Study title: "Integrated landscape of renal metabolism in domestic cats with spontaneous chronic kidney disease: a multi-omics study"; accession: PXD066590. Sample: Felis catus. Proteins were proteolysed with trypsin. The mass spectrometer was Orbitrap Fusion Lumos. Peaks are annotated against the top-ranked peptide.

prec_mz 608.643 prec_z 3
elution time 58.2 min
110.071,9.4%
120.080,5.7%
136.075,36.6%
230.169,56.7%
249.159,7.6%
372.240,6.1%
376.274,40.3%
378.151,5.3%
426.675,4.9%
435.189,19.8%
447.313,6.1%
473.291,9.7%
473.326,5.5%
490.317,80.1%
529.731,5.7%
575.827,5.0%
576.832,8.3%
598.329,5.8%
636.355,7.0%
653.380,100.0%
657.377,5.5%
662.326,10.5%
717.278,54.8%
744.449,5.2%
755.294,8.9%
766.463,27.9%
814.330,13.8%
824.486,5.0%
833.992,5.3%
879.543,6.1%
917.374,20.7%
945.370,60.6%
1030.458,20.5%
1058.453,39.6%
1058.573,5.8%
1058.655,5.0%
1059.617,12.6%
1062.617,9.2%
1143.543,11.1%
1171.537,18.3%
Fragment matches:
mz,ion
376.274,y1
490.317,y2
653.380,y3
766.463,y4
879.543,y5
717.278,b6
814.330,b7
945.370,b8
1058.453,b9
529.731,b9++
1171.537,b10
473.291,y2-NH3
636.355,y3-NH3
917.374,a8
1030.458,a9
1143.543,a10
136.075,Imm-Y
230.169,cleaved tag
Ranking:
1. SEDRNDPMLLYNK(+229.16) (99%)
Modifications: a TMT 6/10/11-plex tag on K13; Monoisotopic mass: 1822.9086 Da; Cleavages seen: 7 of 12; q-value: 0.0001; Observed mass: 1822.907 Da; Residues whose order the peaks leave open: S1-D6